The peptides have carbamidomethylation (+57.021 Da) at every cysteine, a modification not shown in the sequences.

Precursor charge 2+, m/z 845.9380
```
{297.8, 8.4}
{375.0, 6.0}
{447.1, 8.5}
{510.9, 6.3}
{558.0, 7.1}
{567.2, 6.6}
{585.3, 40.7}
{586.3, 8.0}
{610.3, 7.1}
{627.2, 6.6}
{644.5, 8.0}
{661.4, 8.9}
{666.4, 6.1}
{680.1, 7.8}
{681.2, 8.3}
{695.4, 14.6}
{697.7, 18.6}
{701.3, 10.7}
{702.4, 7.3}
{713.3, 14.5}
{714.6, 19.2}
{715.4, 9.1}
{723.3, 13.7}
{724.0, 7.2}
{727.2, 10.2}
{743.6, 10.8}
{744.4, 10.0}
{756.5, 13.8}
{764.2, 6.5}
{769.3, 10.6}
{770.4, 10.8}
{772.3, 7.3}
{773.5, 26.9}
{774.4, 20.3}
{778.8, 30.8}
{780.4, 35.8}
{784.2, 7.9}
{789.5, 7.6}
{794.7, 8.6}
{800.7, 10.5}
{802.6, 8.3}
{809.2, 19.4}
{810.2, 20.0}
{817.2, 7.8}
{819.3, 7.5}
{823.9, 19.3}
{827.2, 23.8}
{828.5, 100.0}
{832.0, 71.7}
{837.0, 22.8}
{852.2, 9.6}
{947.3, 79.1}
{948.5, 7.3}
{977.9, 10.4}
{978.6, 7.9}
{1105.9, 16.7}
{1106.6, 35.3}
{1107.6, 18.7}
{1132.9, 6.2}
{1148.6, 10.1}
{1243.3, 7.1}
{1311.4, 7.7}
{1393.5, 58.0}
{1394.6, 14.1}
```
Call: K(+6.02)YPYWPHQPIENL
Posterior probability: 99%
Mods: a heavy SILAC label on K1
Molecular formula: C76[13C]6H113N19O20
Mass error: +0.2 ppm
Bond coverage: 8 of 12
Organism: Mus musculus
Order not shown by the fragments: P3-W5, P6-H7, P9-I10
Explained peaks: y3 375.0, y5 585.3, y5 iso1 586.3, y6-H2O 695.4, y6 713.3, b11++ 723.3, b5-NH3 727.2, y12++ 778.8, b12++ 780.4, p-H2O++ 837.0, y8 947.3, y8 iso1 948.5, b7 978.6, b8 1106.6, b8 iso1 1107.6, y11 1393.5, y11 iso1 1394.6

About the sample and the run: The sample derives from Mus musculus. The digest was prepared with trypsin. Instrument for these spectra: LTQ Orbitrap. Fragment masses are of low resolution, good to about 0.5 m/z.